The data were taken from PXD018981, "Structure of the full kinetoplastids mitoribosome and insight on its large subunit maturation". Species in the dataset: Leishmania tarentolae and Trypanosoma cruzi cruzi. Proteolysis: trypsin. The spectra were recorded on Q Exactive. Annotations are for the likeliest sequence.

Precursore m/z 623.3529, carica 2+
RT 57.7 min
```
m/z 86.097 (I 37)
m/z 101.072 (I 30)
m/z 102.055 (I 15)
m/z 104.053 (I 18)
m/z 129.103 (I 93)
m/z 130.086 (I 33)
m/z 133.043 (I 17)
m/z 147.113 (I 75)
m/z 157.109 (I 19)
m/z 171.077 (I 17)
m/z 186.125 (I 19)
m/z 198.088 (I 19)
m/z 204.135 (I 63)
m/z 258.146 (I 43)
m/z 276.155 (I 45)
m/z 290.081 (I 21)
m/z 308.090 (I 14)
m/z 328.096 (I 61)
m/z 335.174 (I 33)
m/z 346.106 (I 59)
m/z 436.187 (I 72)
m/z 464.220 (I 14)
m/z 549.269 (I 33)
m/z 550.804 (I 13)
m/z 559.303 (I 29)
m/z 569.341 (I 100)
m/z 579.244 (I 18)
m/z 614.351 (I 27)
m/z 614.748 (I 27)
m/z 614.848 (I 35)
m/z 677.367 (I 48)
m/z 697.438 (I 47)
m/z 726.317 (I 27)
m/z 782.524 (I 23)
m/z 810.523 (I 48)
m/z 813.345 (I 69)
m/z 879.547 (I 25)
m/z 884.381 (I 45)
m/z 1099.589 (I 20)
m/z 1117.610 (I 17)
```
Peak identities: 147.113 (y1 +K), 276.155 (y2 +E), 436.187 (y3 +C[+57.0215]), 549.269 (y4 +L), 677.367 (y5 +K), 569.341 (b5), 697.438 (b6 +K), 810.523 (b7 +L), 1099.589 (b9 +C[+57.0215]E), 129.103 (y1-H2O), 130.086 (y1-NH3), 258.146 (y2-H2O), 782.524 (a7), 614.351 (precursor-H2O^2+), 614.848 (precursor-NH3^2+), 290.081 (int C[+57.0215]E), 86.097 (L/I immonium), 102.055 (E immonium), 133.043 (C(cam) immonium)
Candidates:
#1 RLALDKLC[+57.0215]EK: 0.99
Molecular formula: C53H96N16O16S
Theoretical neutral mass: 1244.6911 Da
Error: +0.1 ppm
Intensity explained: 57%
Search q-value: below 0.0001